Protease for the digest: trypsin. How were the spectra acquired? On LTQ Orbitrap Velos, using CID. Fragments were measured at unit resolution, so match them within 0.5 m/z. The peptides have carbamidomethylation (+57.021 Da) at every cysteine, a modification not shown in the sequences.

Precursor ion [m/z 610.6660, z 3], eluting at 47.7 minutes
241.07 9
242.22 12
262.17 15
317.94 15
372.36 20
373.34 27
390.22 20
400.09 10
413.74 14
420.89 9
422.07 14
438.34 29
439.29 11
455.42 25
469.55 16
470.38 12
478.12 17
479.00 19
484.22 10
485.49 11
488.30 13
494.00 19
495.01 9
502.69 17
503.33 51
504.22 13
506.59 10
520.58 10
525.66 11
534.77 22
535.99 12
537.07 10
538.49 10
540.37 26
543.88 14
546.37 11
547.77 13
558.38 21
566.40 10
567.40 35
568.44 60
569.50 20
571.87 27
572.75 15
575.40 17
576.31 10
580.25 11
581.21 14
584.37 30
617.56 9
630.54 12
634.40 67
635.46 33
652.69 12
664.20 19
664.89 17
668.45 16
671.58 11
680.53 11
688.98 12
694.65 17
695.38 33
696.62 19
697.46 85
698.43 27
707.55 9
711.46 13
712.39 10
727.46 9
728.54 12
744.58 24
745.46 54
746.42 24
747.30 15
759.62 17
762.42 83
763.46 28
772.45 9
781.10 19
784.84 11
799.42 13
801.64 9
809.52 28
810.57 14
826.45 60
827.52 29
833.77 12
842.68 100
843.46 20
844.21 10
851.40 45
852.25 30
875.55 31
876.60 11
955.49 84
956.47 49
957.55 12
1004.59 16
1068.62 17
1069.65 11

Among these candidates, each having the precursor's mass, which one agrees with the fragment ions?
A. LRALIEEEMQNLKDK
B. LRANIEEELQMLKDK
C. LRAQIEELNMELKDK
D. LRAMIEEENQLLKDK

LRANIEEELQMLKDK, labeled B.

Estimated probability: 0.99
Annotated peaks:
mz,ion
242.22,a2+
262.17,y2+
390.22,y3+
413.74,b7++
438.34,y7++ or b4-NH3+
503.33,y4+
504.22,y4+ M+1
534.77,b9++
567.40,y9++
568.44,b5+
569.50,b5+ M+1
634.40,y5+
635.46,y5+ M+1
697.46,b6+
698.43,b6+ M+1
745.46,y12++
762.42,y6+
763.46,y6+ M+1
781.10,y13++
826.45,b7+
827.52,b7+ M+1
842.68,b14++
875.55,y7+
876.60,y7+ M+1
955.49,b8+
956.47,b8+ M+1
1004.59,y8+
1068.62,b9+
1069.65,b9+ M+1